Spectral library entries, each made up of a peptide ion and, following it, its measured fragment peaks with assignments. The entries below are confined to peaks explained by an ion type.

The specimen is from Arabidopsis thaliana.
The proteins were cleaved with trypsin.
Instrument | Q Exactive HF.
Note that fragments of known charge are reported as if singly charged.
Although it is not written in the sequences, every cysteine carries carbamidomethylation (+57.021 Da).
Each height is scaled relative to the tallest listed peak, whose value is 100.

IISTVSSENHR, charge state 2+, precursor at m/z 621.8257
```
86.097, 27 [imm(L/I)];
110.071, 5 [imm(H)];
173.128, 2 [int IS-CO];
175.119, 8 [y1];
189.087, 2 [int ST];
199.180, 61 [a2];
201.123, 5 [int IS];
227.175, 25 [b2];
314.207, 5 [b3];
365.167, 2 [y6^2];
397.245, 7 [b4-H2O];
414.704, 4 [y7^2];
415.257, 2 [b4];
426.218, 4 [y3];
499.742, 1 [y9-H2O^2];
500.235, 2 [y9-NH3^2];
555.264, 2 [y4];
556.281, 2 [y10-H2O^2];
612.823, 3 [parent-H2O^2];
642.293, 8 [y5];
729.327, 43 [y6];
828.397, 15 [y7];
929.441, 17 [y8];
998.467, 1 [y9-H2O];
999.459, 2 [y9-NH3];
1016.476, 100 [y9];
1129.556, 10 [y10]
```
Probability correct: 99%

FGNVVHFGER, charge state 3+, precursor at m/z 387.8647
```
110.072, 8 [imm(H)];
120.081, 100 [imm(F)];
172.071, 16 [int GN];
175.119, 7 [y1];
177.102, 6 [a2];
186.124, 4 [int NV-CO];
205.097, 5 [b2];
214.118, 4 [int NV];
237.135, 3 [int VH];
271.140, 13 [int GNV];
285.135, 2 [int HF];
319.140, 2 [b3];
361.182, 8 [y3];
490.240, 1 [y4-H2O];
507.759, 19 [y9^2];
508.253, 26 [y4];
645.310, 52 [y5];
744.377, 28 [y6];
843.448, 7 [y7];
957.495, 3 [y8];
997.484, 6 [y9-NH3]
```
Probability correct: 99%

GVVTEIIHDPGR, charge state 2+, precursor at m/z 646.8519
```
129.102, 12 [a2];
157.097, 13 [b2];
173.127, 2 [int VT-CO];
175.119, 9 [y1];
183.111, 2 [int VT-H2O];
201.124, 6 [int VT];
231.097, 4 [int TE];
253.093, 2 [int HD];
256.165, 11 [b3];
329.193, 100 [y3];
339.202, 4 [b4-H2O];
344.181, 4 [int TEI];
357.213, 6 [b4];
366.178, 2 [int IHD];
443.252, 3 [int VTEI];
444.219, 9 [y4];
459.744, 2 [y8-H2O^2];
486.256, 7 [b5];
571.345, 2 [a6];
581.273, 25 [y5];
599.341, 8 [b6];
694.362, 26 [y6];
712.429, 2 [b7];
807.443, 26 [y7];
849.481, 3 [b8];
936.488, 16 [y8];
964.509, 17 [b9];
1037.537, 49 [y9];
1136.604, 22 [y10]
```
Probability correct: 99%

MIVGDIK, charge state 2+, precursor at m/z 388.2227
```
72.081, 16 [imm(V)];
84.081, 11 [imm(K-NH3)];
86.097, 73 [imm(L/I)];
88.040, 2 [imm(D)];
104.053, 34 [imm(M)];
129.102, 17 [y1-H2O];
130.086, 7 [y1-NH3];
147.113, 20 [y1];
185.165, 8 [int IV-CO];
213.160, 2 [int IV];
217.137, 100 [a2];
245.132, 17 [b2];
260.196, 30 [y2];
270.179, 2 [int IVG];
272.124, 14 [int VGD];
357.214, 8 [y3-H2O];
385.206, 4 [int IVGD];
432.246, 12 [y4];
531.313, 47 [y5];
644.397, 8 [y6]
```
Probability correct: 98%